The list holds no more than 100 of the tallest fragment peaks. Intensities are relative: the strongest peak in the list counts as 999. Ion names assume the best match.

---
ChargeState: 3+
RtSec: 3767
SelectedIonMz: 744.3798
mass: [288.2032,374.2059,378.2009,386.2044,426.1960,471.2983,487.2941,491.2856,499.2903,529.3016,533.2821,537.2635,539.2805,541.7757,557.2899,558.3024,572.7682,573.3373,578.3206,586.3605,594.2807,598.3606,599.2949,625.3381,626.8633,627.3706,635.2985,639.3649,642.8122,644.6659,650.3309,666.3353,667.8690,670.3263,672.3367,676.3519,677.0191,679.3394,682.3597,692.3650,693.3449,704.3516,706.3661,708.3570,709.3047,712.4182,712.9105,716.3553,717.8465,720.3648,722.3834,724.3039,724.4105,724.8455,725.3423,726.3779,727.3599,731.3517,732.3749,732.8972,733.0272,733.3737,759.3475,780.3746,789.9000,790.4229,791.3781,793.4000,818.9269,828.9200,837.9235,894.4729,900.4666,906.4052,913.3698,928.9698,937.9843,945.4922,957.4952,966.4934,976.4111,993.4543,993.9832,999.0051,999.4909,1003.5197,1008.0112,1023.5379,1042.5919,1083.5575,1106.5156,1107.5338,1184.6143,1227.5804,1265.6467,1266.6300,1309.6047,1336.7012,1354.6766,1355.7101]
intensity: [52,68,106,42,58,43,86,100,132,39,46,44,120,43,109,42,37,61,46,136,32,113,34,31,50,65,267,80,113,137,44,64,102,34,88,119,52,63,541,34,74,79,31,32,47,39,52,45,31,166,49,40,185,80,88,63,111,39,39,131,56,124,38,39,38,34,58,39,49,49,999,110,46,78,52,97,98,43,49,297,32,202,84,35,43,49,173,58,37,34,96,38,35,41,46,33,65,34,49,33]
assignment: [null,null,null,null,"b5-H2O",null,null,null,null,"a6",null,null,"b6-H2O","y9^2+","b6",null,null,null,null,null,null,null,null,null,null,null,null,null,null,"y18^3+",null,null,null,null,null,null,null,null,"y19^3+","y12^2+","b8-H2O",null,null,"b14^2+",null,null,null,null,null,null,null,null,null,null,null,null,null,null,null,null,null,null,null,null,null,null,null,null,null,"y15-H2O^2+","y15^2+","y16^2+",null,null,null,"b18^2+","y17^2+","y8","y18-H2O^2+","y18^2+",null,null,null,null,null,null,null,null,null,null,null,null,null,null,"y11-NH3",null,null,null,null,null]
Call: ADIGSLPGHTTVHEDVLNEVK, 90%
Cleavages seen: 10 of 20 | Neutral mass: 2230.118 Da | Residues the ladder does not order: A1-D2, P7-H9, T10-V12, D15-N18, E19-K21

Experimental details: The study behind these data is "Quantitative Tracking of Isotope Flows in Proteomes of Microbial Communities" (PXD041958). The sample: organism: acid mine drainage microbial community; material: biofilm; time: time point 0; setting: laboratory bioreactor, 40 °C, aerobic. The digesting enzyme was trypsin. These are CID spectra acquired on LTQ Orbitrap Velos.